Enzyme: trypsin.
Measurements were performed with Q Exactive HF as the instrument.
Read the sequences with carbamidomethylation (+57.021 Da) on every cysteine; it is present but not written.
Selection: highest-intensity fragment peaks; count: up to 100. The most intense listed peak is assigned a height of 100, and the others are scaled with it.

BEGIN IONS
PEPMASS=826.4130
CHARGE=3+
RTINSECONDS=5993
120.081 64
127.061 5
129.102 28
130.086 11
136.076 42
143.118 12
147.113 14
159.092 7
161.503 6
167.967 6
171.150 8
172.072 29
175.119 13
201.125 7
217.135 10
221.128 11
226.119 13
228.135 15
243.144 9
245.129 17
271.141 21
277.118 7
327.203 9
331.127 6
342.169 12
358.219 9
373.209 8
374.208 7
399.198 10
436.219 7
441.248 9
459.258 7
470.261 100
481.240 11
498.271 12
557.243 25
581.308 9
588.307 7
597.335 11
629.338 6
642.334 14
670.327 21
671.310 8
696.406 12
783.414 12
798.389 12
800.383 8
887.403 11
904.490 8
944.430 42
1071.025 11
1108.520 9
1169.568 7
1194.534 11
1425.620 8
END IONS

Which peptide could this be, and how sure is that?
GNVQVVVPFLTESYGSSQDPPEK - 99%

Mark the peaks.
imm F 120.081, y1-H2O 129.102, y1-NH3 130.086, imm Y 136.076, y1 147.113, b2 172.072, int. PF-CO 217.135, int. VQ 228.135, a3 243.144, int. PF 245.129, b3 271.141, int. VQV 327.203, int. SQD 331.127, y3 373.209, b4 399.198, int. NVQV 441.248, int. PFLT 459.258, y4 470.261, b5-NH3 481.240, b5 498.271, int. PFLTE 588.307, b6 597.335, b7 696.406, y7 800.383, y8 887.403, y9 944.430, y11 1194.534

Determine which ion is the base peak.
The identity of the m/z 470.261 peak is y4: the last 4 residues (PPEK), charge 1+.

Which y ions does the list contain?
y1, y3, y4, y7, y8, y9 and y11.